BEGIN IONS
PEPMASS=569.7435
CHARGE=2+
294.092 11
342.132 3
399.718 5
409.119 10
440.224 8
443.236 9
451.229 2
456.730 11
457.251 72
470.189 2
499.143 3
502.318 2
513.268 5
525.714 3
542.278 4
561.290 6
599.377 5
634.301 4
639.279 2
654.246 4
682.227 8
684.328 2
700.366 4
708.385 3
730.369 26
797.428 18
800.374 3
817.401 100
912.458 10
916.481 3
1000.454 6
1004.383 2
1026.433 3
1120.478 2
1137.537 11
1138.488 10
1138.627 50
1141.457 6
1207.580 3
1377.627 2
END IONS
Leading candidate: C(+119.00)VSC(+57.02)LPGQR - probable
Formula: C43H75N15O15S3
Precursor error: -0.4 ppm
Share of listed intensity explained: 57%
Cleavages seen: 4 of 8
From protein: Talin-1 (TLN1, Q9Y490)
Marked peaks: 294.092 a2 | 409.119 b3 | 440.224 y4-NH3 | 457.251 y4 | 654.246 a5 | 682.227 b5 | 730.369 y6 | 800.374 y7-NH3 | 817.401 y7 | 916.481 y8 | 1138.488 precursor

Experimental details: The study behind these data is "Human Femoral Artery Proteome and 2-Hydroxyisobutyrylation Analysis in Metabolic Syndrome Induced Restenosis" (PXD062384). Species: Homo sapiens. The proteins underwent trypsin digestion. Data were collected on timsTOF Pro. Note that fragments of known charge are reported as if singly charged.